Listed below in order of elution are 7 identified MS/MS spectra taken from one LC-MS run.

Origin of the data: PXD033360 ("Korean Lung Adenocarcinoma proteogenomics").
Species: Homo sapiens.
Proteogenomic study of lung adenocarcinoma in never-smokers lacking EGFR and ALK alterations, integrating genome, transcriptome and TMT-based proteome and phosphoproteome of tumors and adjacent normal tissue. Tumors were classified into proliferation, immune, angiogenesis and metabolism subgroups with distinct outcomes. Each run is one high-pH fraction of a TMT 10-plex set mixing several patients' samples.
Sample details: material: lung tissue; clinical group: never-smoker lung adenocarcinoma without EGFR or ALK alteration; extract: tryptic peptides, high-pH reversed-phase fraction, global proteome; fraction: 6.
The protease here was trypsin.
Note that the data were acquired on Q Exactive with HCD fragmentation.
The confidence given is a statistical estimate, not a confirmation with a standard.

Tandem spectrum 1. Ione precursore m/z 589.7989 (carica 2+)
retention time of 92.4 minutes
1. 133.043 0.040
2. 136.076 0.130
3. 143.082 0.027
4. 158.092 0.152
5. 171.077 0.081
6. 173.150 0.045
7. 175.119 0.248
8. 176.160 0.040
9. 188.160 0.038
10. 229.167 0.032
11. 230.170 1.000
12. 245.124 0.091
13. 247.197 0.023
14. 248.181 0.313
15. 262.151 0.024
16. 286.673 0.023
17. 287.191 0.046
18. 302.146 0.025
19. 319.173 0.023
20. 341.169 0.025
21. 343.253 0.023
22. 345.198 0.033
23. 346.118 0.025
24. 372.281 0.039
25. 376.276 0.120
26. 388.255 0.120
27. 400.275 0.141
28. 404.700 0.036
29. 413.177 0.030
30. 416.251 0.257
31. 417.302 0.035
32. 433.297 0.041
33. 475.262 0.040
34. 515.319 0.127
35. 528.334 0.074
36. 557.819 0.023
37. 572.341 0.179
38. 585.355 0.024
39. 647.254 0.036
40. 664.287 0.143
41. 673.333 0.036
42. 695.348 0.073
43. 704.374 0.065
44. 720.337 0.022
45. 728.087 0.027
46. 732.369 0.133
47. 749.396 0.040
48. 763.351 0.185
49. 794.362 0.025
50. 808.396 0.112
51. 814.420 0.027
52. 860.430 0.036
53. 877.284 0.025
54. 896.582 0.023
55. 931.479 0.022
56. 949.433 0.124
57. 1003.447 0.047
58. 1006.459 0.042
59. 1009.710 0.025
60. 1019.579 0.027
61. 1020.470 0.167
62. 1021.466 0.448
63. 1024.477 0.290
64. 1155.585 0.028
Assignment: [TMT6plex]-WVGC[Carbamidomethyl]QGSR
Conf.: 99%
Formula: C47[13C]4H80N15[15N]O14S
Measured neutral mass: 1177.583 Da
Order not fixed by the main ion series: none
Annotation:
y_1: 175.119
y_2: 262.151
y_3: 319.173
y_6: 664.287
y_7: 763.351
b_1: 416.251
b_2: 515.319
b_3: 572.341
b_4: 732.369
b_5: 860.430
y_1-NH3: 158.092
y_2-NH3: 245.124
y_3-NH3: 302.146
y_6-NH3: 647.254
a_1: 388.255
a_4: 704.374
int. GC[Carbamidomethyl]Q: 346.118
imm. C(cam): 133.043
intact tag: 230.170

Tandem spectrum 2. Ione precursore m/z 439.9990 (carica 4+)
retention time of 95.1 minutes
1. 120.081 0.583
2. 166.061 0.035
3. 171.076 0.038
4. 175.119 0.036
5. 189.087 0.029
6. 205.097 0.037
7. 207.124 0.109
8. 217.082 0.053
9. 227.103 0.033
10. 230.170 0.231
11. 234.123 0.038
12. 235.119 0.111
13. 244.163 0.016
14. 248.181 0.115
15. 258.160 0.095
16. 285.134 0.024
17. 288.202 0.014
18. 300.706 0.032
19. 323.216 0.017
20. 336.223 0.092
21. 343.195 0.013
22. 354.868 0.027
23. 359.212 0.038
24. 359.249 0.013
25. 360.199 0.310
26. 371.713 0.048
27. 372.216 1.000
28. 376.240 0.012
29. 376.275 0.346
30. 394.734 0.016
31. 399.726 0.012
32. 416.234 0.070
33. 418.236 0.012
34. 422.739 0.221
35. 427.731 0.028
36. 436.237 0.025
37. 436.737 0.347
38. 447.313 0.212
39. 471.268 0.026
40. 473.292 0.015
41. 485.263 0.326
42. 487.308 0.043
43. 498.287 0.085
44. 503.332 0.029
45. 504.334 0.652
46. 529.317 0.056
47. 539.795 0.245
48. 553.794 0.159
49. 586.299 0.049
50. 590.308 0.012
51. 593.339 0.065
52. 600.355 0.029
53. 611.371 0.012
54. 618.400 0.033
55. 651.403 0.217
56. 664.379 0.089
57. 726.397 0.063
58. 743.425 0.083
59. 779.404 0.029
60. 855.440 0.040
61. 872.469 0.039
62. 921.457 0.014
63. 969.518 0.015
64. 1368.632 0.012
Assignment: [TMT6plex]-ERLDEPHFGAK[TMT6plex]
Conf.: 99%
Formula: C73[13C]8H127N19[15N]2O22
Measured neutral mass: 1755.967 Da
Order not fixed by the main ion series: L3-D4
Annotation:
y_1: 376.275
y_2: 447.313
y_3: 504.334
y_4: 651.403
y_5^2+: 394.734
b_1: 359.212
b_2^2+: 258.160
b_4: 743.425
b_4^2+: 372.216
b_5: 872.469
b_5^2+: 436.737
b_6: 969.518
b_6^2+: 485.263
b_7^2+: 553.794
y_1-NH3: 359.249
y_3-NH3: 487.308
b_2-NH3: 498.287
b_3-NH3: 611.371
b_4-NH3: 726.397
b_5-NH3: 855.440
b_5-H2O^2+: 427.731
int. FG: 205.097
int. PH-CO: 207.124
int. EP: 227.103
int. PH: 235.119
int. HF: 285.134
imm. F: 120.081
intact tag: 230.170

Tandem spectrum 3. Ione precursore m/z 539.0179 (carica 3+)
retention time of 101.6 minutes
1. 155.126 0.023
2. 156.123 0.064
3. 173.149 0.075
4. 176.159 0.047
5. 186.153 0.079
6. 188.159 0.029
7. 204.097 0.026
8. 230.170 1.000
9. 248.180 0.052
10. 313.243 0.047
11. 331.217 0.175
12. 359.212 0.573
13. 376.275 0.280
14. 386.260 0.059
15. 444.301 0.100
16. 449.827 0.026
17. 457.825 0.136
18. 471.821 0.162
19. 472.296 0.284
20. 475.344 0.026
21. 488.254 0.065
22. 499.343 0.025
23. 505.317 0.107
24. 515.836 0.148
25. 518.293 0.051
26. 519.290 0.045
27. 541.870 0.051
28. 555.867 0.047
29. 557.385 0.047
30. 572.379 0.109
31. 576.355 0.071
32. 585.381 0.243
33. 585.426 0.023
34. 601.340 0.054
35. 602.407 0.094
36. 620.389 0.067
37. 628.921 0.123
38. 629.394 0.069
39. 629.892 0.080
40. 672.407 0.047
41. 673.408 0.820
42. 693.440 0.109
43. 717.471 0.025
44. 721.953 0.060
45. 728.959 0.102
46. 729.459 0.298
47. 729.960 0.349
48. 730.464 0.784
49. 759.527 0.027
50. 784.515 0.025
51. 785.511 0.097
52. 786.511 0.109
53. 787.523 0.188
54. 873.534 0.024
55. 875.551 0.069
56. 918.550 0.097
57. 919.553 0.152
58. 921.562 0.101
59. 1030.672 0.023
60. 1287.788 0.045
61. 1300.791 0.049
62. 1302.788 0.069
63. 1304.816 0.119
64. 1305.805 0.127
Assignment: [TMT6plex]-EIIK[TMT6plex]PAEK[TMT6plex]
Conf.: 99%
Formula: C66[13C]12H134N13[15N]3O19
Measured neutral mass: 1614.032 Da
Order not fixed by the main ion series: none
Annotation:
y_1: 376.275
y_2: 505.317
y_3: 576.355
y_4: 673.408
y_5: 1030.672
y_5^2+: 515.836
y_6^2+: 572.379
y_7^2+: 628.921
b_1: 359.212
b_2: 472.296
b_3: 585.381
b_4^2+: 471.821
b_6^2+: 555.867
b_7^2+: 620.389
a_1: 331.217
a_2: 444.301
a_3: 557.385
intact tag: 230.170

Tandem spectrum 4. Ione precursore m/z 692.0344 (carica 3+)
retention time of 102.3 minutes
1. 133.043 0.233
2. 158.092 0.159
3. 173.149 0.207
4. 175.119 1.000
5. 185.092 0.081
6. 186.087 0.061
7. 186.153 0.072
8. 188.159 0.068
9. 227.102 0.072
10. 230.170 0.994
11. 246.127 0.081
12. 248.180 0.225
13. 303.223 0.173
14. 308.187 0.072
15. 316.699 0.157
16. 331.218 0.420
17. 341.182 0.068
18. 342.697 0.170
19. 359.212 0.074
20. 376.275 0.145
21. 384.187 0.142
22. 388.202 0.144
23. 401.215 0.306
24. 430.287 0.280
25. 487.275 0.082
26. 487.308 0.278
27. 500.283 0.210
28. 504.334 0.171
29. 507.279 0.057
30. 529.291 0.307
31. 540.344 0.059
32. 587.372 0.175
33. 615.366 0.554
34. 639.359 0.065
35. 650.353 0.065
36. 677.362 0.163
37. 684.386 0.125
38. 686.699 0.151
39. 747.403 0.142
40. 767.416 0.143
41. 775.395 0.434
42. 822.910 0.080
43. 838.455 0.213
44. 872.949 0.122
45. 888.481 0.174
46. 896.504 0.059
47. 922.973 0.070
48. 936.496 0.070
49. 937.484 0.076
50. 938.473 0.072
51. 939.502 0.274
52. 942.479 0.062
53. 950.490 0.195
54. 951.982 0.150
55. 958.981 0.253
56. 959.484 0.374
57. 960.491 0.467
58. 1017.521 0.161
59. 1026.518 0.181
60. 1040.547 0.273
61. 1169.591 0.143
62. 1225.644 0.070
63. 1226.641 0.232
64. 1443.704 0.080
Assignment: [TMT6plex]-TVGQC[Carbamidomethyl]LETTAQRVPER
Conf.: 99%
Formula: C83[13C]4H149N26[15N]O29S
Measured neutral mass: 2073.081 Da
Order not fixed by the main ion series: T8-R12, P14-E15
Annotation:
y_1: 175.119
y_3: 401.215
y_4: 500.283
y_9^2+: 529.291
y_11^2+: 650.353
y_14^2+: 822.910
b_1: 331.218
b_2: 430.287
b_3: 487.308
b_4: 615.366
b_5: 775.395
b_6: 888.481
b_7: 1017.521
b_15^2+: 950.490
y_1-NH3: 158.092
y_3-NH3: 384.187
y_5-NH3: 639.359
y_6-NH3: 767.416
y_7-NH3: 838.455
y_8-NH3: 939.502
y_9-NH3: 1040.547
y_10-NH3: 1169.591
a_1: 303.223
a_4: 587.372
a_5: 747.403
int. GQ: 186.087
int. PE: 227.102
imm. C(cam): 133.043
intact tag: 230.170

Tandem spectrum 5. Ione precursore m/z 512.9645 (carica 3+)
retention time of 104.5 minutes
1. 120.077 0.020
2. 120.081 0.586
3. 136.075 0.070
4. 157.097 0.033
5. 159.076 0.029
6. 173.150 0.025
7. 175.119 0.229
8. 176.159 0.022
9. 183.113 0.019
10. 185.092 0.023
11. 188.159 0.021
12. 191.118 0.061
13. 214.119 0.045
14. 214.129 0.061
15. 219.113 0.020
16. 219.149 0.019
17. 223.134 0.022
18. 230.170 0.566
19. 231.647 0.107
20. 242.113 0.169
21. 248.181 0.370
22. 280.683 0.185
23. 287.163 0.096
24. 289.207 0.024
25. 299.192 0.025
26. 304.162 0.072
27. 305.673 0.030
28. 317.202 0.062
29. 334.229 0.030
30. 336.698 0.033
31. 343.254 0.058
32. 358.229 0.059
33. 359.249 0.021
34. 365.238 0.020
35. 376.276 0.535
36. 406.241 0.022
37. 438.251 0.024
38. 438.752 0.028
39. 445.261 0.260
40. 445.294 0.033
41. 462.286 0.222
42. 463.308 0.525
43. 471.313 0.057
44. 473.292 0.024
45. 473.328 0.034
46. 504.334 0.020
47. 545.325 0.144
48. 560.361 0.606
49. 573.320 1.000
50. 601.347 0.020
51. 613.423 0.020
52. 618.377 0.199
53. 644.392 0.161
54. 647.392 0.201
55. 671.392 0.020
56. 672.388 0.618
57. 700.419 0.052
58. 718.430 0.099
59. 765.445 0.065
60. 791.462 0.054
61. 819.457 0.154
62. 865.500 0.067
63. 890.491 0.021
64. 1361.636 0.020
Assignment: [TMT6plex]-SQQVFASPSK[TMT6plex]
Conf.: 99%
Formula: C63[13C]8H115N15[15N]2O20
Measured neutral mass: 1535.872 Da
Order not fixed by the main ion series: none
Annotation:
y_1: 376.276
y_2: 463.308
y_3: 560.361
y_3^2+: 280.683
y_4: 647.392
y_5: 718.430
y_6: 865.500
b_1: 317.202
b_2: 445.261
b_3: 573.320
b_4: 672.388
b_5: 819.457
b_6: 890.491
y_1-NH3: 359.249
y_2-H2O: 445.294
y_5-H2O: 700.419
a_1: 289.207
a_3: 545.325
a_4: 644.392
a_5: 791.462
int. SP-CO: 157.097
int. AS: 159.076
int. SP: 185.092
int. FA-CO: 191.118
int. FA: 219.113
imm. F: 120.081
intact tag: 230.170

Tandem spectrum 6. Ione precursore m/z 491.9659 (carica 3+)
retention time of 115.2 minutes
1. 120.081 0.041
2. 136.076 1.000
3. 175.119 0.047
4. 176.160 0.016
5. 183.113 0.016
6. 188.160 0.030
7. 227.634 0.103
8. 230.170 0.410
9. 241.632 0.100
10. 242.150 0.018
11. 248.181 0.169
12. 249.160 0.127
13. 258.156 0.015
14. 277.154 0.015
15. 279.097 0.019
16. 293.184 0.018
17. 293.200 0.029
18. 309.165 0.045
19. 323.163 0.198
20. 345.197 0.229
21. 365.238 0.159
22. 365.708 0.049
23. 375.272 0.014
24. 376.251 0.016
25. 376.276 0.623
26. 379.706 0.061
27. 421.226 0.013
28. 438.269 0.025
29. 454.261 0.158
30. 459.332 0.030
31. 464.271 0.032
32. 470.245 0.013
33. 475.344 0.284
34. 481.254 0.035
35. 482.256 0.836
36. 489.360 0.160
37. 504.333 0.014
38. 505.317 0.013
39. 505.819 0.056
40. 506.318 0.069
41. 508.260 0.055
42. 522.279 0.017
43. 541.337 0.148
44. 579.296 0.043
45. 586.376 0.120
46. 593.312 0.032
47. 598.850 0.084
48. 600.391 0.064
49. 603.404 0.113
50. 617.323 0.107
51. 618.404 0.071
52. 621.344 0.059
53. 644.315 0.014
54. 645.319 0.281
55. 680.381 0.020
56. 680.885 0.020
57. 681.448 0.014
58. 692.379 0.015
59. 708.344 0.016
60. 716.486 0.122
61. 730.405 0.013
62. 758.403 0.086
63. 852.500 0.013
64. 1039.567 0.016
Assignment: [TMT6plex]-DHYLLQVK[TMT6plex]
Conf.: 99%
Formula: C63[13C]8H114N14[15N]2O17
Measured neutral mass: 1472.876 Da
Order not fixed by the main ion series: none
Annotation:
y_1: 376.276
y_2: 475.344
y_3: 603.404
y_4: 716.486
b_1: 345.197
b_2: 482.256
b_2^2+: 241.632
b_3: 645.319
b_3^2+: 323.163
b_4: 758.403
b_4^2+: 379.706
y_3-NH3: 586.376
a_2: 454.261
a_3: 617.323
a_4: 730.405
int. LQ: 242.150
int. YL-CO: 249.160
int. YL: 277.154
imm. Y: 136.076
intact tag: 230.170
Probable co-eluting peptide: [TMT6plex]-LYDAYELK[TMT6plex] [z=3] - y_2 489.360, b_2 506.318, y_3 618.404, b_3 621.344, b_4 692.379, y_5 852.500

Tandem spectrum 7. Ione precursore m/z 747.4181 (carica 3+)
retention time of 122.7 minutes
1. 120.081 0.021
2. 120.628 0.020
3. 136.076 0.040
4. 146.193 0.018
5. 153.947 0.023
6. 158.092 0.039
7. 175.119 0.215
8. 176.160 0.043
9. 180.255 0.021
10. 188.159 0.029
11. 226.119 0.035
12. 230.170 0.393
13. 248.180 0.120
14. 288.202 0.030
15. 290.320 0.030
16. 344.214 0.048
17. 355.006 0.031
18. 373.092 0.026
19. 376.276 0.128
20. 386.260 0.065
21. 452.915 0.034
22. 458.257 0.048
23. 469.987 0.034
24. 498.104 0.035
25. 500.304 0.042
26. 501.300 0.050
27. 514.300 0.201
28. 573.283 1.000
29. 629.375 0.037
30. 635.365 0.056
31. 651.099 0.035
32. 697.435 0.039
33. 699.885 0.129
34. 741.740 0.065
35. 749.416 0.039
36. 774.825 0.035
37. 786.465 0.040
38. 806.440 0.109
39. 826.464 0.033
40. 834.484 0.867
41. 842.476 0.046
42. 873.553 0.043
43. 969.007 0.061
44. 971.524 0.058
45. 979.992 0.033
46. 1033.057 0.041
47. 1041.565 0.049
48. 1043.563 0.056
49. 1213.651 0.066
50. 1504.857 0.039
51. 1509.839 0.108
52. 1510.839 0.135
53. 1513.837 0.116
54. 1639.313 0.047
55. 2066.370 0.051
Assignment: [TMT6plex]-NNDPK[TMT6plex]LEEVNLNNIR
Conf.: 99%
Formula: C90[13C]8H164N26[15N]2O31
Measured neutral mass: 2239.232 Da
Order not fixed by the main ion series: P4-K5, L6-E7, L11-N13
Annotation:
y_1: 175.119
y_2: 288.202
y_5: 629.375
y_7: 842.476
y_8: 971.524
y_10: 1213.651
y_12^2+: 834.484
b_1: 344.214
b_2: 458.257
b_3: 573.283
b_5^2+: 514.300
b_7^2+: 635.365
b_8^2+: 699.885
b_9^2+: 749.416
b_10^2+: 806.440
y_1-NH3: 158.092
precursor-NH3^3+: 741.740
intact tag: 230.170